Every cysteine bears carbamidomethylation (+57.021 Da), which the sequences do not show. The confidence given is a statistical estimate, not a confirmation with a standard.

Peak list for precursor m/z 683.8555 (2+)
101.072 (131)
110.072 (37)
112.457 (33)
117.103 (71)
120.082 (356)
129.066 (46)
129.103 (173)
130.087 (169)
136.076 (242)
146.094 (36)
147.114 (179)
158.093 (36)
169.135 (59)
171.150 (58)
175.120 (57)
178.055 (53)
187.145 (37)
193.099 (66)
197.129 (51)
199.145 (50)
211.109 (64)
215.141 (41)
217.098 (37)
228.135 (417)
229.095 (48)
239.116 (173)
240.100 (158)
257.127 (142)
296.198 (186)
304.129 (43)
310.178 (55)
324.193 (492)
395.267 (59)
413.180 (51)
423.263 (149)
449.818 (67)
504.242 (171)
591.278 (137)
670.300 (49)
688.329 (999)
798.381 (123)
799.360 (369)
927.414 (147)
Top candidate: [-17.0265]-QLVVQQPSGGNEK
Estimated probability: 0.98
Modifications: cyclisation to pyroglutamate on the N-terminus
Calculated mass: 1365.6888 Da
Mass error: +5.6 ppm
Intensity explained: 70%
Cleavages seen: 6 of 12
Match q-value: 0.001
Organism: Homo sapiens
Peaks accounted for: imm(Q) 101.072 | y1-H2O 129.103 | y1-NH3 130.087 | y1 147.114 | internal-VV-CO 171.150 | a2 197.129 | internal-VV 199.145 | internal-VQ 228.135 | internal-GGN 229.095 | internal-QQ 257.127 | a3 296.198 | b3 324.193 | a4 395.267 | internal-PSGGN 413.180 | b4 423.263 | y5 504.242 | y6 591.278 | y7 688.329 | y8-H2O 798.381 | y8-NH3 799.360 | y9-NH3 927.414

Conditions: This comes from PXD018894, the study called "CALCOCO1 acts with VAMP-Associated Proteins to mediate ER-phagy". This sample is of Homo sapiens origin. Sample details: strain: Flp-In T-REx HEK293; material: cell lysate; genotype: stable expression of EGFP-CALCOCO1; treatment: bait: EGFP-CALCOCO1; extract: GFP immunoprecipitate. The sample was digested using trypsin. Note that the data were acquired on Q Exactive with HCD fragmentation.